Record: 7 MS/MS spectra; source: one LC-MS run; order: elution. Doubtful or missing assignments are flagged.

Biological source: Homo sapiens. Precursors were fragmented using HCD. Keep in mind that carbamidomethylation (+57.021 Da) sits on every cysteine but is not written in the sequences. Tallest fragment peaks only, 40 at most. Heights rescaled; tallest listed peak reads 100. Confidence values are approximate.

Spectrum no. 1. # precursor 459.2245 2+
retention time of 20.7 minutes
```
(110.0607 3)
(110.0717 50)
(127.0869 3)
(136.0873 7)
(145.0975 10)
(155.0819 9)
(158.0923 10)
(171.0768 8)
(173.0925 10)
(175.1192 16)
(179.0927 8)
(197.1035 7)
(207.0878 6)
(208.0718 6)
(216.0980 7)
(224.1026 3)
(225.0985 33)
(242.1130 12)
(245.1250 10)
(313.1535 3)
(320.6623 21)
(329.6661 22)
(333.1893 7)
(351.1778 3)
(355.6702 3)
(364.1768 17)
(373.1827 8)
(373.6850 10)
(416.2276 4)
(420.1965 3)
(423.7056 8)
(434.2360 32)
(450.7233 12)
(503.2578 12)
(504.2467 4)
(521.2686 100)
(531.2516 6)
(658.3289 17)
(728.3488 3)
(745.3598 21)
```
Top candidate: ATSHSTASR 0.99
Mods: none; Matched intensity: 83%
Ions assigned: 110.0717: imm H; 145.0975: a2; 155.0819: b2-H2O; 158.0923: y1-NH3; 173.0925: b2; 175.1192: y1; 197.1035: int. SH-CO; 207.0878: int. SH-H2O; 225.0985: int. SH; 242.1130: b3-H2O; 245.1250: y2-NH3; 320.6623: y6-H2O(2+); 329.6661: y6(2+); 333.1893: y3; 364.1768: y7-H2O(2+); 373.1827: y7(2+); 416.2276: y4-H2O; 423.7056: y8(2+); 434.2360: y4; 503.2578: y5-H2O; 504.2467: y5-NH3; 521.2686: y5; 658.3289: y6; 745.3598: y7

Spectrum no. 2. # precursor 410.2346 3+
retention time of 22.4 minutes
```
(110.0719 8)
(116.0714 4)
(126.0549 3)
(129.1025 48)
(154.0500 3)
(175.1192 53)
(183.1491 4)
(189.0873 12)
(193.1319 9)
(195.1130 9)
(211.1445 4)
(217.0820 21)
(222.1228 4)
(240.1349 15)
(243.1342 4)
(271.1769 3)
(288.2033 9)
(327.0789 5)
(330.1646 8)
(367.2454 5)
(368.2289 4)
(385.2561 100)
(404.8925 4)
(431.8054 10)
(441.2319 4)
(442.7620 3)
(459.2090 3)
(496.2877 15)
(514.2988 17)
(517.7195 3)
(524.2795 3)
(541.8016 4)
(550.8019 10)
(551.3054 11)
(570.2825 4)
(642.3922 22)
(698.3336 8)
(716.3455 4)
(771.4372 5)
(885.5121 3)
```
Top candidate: KSELEKEPLR 0.99
Mods: none; Matched intensity: 71%
Ions assigned: 175.1192: y1; 183.1491: int. PL-CO; 189.0873: int. SE-CO; 193.1319: y3(2+); 211.1445: int. PL; 217.0820: int. SE; 243.1342: int. EL; 271.1769: y2-NH3; 288.2033: y2; 330.1646: int. SEL; 367.2454: y3-H2O; 368.2289: y3-NH3; 385.2561: y3; 441.2319: b4-NH3; 442.7620: y7(2+); 459.2090: int. SELE; 496.2877: y4-H2O; 514.2988: y4; 541.8016: y9-H2O(2+); 550.8019: y9(2+); 551.3054: y9(2+) isotope; 570.2825: b5-NH3; 642.3922: y5; 771.4372: y6

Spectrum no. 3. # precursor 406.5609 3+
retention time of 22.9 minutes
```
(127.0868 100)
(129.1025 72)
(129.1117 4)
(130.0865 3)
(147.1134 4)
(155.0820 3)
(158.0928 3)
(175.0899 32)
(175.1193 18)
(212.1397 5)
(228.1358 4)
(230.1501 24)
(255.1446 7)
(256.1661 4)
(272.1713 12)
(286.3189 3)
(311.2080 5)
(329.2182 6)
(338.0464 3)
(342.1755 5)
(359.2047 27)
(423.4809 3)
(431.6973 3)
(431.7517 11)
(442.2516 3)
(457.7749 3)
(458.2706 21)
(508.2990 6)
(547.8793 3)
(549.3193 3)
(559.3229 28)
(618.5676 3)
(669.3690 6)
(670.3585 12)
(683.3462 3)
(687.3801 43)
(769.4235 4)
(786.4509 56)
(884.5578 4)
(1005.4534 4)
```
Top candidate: [Acetyl]-NFKVQTVSPR 0.99
Mods: acetylation on the N-terminus; Matched intensity: 44%
Ions assigned: 158.0928: y1-NH3; 175.1193: y1; 228.1358: int. VQ; 255.1446: y2-NH3; 272.1713: y2; 342.1755: y3-NH3; 359.2047: y3; 457.7749: y8(2+); 458.2706: y4; 559.3229: y5; 669.3690: y6-H2O; 670.3585: y6-NH3; 687.3801: y6; 769.4235: y7-NH3; 786.4509: y7

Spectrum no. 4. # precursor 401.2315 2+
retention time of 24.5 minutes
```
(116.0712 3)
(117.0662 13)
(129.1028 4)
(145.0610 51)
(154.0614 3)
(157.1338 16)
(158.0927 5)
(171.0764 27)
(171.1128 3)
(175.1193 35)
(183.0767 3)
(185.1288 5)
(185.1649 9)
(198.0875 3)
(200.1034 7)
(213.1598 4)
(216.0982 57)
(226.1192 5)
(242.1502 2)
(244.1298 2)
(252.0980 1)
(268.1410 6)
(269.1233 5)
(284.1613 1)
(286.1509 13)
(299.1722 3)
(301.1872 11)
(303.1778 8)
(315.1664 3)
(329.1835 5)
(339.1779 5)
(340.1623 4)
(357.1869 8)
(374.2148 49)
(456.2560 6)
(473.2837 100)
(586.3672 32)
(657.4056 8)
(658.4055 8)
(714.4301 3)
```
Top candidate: SGAIVAQR 0.99
Mods: none; Matched intensity: 85%
Ions assigned: 117.0662: a2; 145.0610: b2; 157.1338: int. AI-CO; 158.0927: y1-NH3; 171.1128: int. VA; 175.1193: y1; 185.1288: int. AI; 185.1649: int. IV-CO; 198.0875: b3-H2O; 200.1034: int. AQ; 213.1598: int. IV; 216.0982: b3; 242.1502: int. GAI; 286.1509: y2-NH3; 299.1722: int. VAQ; 301.1872: a4; 303.1778: y2; 329.1835: b4; 357.1869: y3-NH3; 374.2148: y3; 456.2560: y4-NH3; 473.2837: y4; 586.3672: y5; 657.4056: y6; 714.4301: y7

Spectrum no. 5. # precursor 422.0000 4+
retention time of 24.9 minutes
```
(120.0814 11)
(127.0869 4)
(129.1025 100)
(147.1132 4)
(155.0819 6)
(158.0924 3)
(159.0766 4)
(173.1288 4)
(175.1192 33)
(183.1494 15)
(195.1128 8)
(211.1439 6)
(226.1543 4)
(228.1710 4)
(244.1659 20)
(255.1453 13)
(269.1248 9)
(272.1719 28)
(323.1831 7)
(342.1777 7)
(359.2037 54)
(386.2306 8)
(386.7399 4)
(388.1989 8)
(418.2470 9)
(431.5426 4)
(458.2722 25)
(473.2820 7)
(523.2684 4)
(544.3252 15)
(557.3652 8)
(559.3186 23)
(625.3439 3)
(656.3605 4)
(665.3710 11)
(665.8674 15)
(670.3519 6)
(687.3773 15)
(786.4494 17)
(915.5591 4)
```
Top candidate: KVKPGNFKVQTVSPR 0.90
Mods: none; Matched intensity: 58%
Ions assigned: 120.0814: imm F; 127.0869: int. PG-CO; 155.0819: int. PG; 158.0924: y1-NH3; 175.1192: y1; 211.1439: b2-NH3; 226.1543: int. KP; 228.1710: b2; 255.1453: y2-NH3; 269.1248: int. PGN; 272.1719: y2; 342.1777: y3-NH3; 359.2037: y3; 386.2306: b7(2+); 458.2722: y4; 559.3186: y5; 656.3605: y12-H2O(2+); 665.3710: y12(2+); 665.8674: y12(2+) isotope; 670.3519: y6-NH3; 687.3773: y6; 786.4494: y7

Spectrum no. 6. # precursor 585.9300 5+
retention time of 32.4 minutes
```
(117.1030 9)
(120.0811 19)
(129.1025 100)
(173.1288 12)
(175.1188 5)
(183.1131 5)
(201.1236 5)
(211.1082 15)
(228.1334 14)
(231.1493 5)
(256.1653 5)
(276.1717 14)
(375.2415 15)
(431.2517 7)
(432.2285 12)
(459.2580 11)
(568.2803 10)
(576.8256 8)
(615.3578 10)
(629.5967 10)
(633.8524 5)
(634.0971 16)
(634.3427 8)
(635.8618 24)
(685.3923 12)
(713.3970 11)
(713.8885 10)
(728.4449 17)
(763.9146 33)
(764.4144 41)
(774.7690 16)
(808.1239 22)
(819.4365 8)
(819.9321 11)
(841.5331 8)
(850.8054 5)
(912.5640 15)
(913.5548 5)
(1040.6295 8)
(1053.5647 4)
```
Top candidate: FKVQ[Deamidated]TVSPREPASKVTEQALLRPQSK 0.70; alternatively FKVQTVSPREPASKVTEQALLRPQSK isolated at M+1 0.20
Either deamidation, or the instrument picked a heavier isotope.
Ions assigned (top candidate): 120.0811: imm F; 129.1025: y1-H2O; 276.1717: b2; 375.2415: b3; 459.2580: y4; 576.8256: y10-NH3(2+); 615.3578: y5; 635.8618: y11(2+); 685.3923: y12(2+); 728.4449: y6; 808.1239: y22(3+); 841.5331: y7; 912.5640: y8; 1040.6295: y9

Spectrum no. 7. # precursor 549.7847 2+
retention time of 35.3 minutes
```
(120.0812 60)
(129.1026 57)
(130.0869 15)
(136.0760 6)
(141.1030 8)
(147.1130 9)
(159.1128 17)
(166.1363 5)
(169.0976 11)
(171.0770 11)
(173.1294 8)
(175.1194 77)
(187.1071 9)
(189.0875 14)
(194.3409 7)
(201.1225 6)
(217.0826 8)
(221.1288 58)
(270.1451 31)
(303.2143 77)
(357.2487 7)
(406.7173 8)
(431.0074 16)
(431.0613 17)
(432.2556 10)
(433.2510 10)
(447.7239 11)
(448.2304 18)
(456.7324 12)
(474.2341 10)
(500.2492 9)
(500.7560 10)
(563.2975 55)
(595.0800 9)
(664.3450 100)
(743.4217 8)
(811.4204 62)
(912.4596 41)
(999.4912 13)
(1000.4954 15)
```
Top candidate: VSTFTMEKR 0.99
Mods: none; Matched intensity: 68%
Ions assigned: 120.0812: imm F; 159.1128: a2; 169.0976: b2-H2O; 171.0770: int. ST-H2O; 175.1194: y1; 187.1071: b2; 189.0875: int. ST; 270.1451: b3-H2O; 303.2143: y2; 432.2556: y3; 447.7239: y7-H2O(2+); 456.7324: y7(2+); 500.2492: y8(2+); 563.2975: y4; 664.3450: y5; 811.4204: y6; 912.4596: y7; 999.4912: y8; 1000.4954: y8 isotope